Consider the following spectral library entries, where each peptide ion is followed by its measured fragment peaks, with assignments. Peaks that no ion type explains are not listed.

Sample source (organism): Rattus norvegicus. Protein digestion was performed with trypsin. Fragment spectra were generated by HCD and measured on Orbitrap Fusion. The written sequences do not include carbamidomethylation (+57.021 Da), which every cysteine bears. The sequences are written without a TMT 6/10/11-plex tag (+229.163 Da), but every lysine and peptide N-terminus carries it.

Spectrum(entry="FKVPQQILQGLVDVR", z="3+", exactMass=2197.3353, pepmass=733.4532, peaks=[(120.081,5,"immonium F"),(158.092,5,"y1-NH3"),(175.119,24,"y1"),(226.119,7,"internal-PQ"),(230.170,51,"intact tag"),(242.150,3,"internal-QI"),(257.161,7,"y2-NH3"),(274.187,100,"y2"),(299.171,4,"internal-LQG"),(349.244,4,"a1"),(354.177,11,"internal-PQQ"),(367.752,19,"b2++"),(372.188,3,"y3-NH3"),(377.239,7,"b1"),(417.287,22,"b3++"),(467.261,4,"internal-PQQI"),(529.842,28,"b5++"),(593.871,49,"b6++"),(650.413,16,"b7++"),(658.388,8,"y6"),(706.502,5,"a2"),(706.955,6,"b8++"),(707.456,7,"b8++ isotope"),(769.420,3,"y7-NH3"),(770.983,4,"b9++"),(786.446,7,"y7"),(799.494,5,"b10++"),(805.569,5,"a3"),(833.565,11,"b3"),(899.530,11,"y8"),(1012.611,4,"y9"),(1058.675,4,"b5"),(1140.671,4,"y10"),(1186.730,5,"b6"),(1365.781,11,"y12")])
Probability correct: 0.99

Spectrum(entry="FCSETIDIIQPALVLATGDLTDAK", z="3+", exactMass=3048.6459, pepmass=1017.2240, peaks=[(141.102,13,"internal-PA-CO"),(169.097,21,"internal-PA"),(185.165,4,"internal-LV-CO"),(201.123,6,"internal-ID-CO"),(213.160,3,"internal-LV"),(226.119,3,"internal-QP"),(229.118,6,"internal-ID"),(230.170,24,"intact tag"),(242.150,6,"internal-IQ"),(274.103,3,"internal-TGD"),(282.181,25,"internal-PAL"),(297.156,5,"internal-QPA"),(330.166,8,"internal-TID"),(376.277,22,"y1"),(377.240,6,"b1"),(381.250,8,"internal-PALV"),(447.314,45,"y2"),(537.270,8,"b2"),(562.341,12,"y3"),(624.303,6,"b3"),(663.389,15,"y4"),(725.350,6,"a4"),(753.345,24,"b4"),(776.473,11,"y5"),(826.398,4,"a5"),(836.382,9,"b5-H2O"),(854.393,26,"b5"),(891.499,5,"y6"),(939.482,2,"a6"),(948.521,14,"y7"),(949.463,3,"b6-H2O"),(967.477,11,"b6"),(1049.568,10,"y8"),(1064.493,2,"b7-H2O"),(1082.503,100,"b7"),(1120.605,8,"y9"),(1167.593,3,"a8"),(1195.587,29,"b8"),(1233.690,5,"y10"),(1308.672,13,"b9"),(1436.729,7,"b10"),(1437.733,9,"b10 isotope")])
Probability correct: 0.99

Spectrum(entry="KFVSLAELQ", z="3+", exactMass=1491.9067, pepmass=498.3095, peaks=[(120.081,4,"immonium F"),(147.076,23,"y1"),(230.170,15,"intact tag"),(243.134,3,"y2-NH3"),(260.160,6,"y2"),(294.218,5,"b1++"),(367.753,13,"b2++"),(417.287,32,"b3++"),(451.797,12,"b4-H2O++"),(460.802,100,"b4++"),(508.339,8,"b5-H2O++"),(517.345,67,"b5++"),(552.863,58,"b6++"),(587.429,4,"b1"),(617.385,27,"b7++"),(706.501,2,"a2"),(734.496,3,"b2"),(833.566,3,"b3"),(920.598,7,"b4"),(1033.681,4,"b5"),(1104.718,4,"b6"),(1233.760,2,"b7")])
Probability correct: 0.99